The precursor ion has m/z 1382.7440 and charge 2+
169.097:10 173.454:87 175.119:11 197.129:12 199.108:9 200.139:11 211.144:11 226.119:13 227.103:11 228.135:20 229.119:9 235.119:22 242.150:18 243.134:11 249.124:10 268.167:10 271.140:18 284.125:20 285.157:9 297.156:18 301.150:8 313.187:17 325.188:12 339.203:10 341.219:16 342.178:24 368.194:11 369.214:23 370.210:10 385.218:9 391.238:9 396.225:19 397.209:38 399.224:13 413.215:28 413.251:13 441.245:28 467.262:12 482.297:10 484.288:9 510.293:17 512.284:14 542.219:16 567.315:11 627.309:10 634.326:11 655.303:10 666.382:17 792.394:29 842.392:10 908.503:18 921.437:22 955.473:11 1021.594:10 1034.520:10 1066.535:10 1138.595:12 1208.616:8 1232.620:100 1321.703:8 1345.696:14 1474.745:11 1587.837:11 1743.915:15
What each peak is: internal GAP 226.119 | b3+ 242.150 | internal AAGA 271.140 | internal PEG 284.125 | internal AGAP 297.156 | b4+ 313.187 | internal GLIG 341.219 | y3+ 391.238 | internal PEGL 397.209 | internal GVIE 399.224 | a6+ 413.251 | b6+ 441.245 | a7+ 484.288 | internal PEGLI 510.293 | b7+ 512.284 | internal PEGLIG 567.315 | y5+ 634.326 | y7+ 792.394 | y8+ 921.437 | y9+ 1034.520 | y11+ 1232.620 | y12+ 1345.696 | y13+ 1474.745 | y14+ 1587.837 | y16+ 1743.915
Possible peptides:
  AAVAAGAPEGLIGVIEIPTIEGTNELMK (almost certain, 99%)
Modified residues: none; Precursor mass error: +0.2 ppm; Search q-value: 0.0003; Source protein: Acetaldehyde dehydrogenase (Acetylating) (HMPREF0397_1819, D5RF33); Organism: Fusobacterium nucleatum; Observed mass: 2763.473 Da; Residues whose order the peaks leave open: A1-V3, A5-G6, P8-I12, G13-V14, P18-T19, G22-T23, N24-E25, L26-K28

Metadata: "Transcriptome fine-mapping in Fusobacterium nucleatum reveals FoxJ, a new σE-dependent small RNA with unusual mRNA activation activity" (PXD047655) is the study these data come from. The sample was obtained from Fusobacterium nucleatum subsp. nucleatum ATCC 23726. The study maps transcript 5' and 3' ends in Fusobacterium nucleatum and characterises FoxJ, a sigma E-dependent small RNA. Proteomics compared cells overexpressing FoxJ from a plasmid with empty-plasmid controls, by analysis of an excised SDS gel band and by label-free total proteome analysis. Conditions of this sample: strain: ATCC 23726; material: cells; genome: NZ_CP028109.1. Digestion was done with trypsin. Which instrument and fragmentation? Orbitrap Fusion and HCD.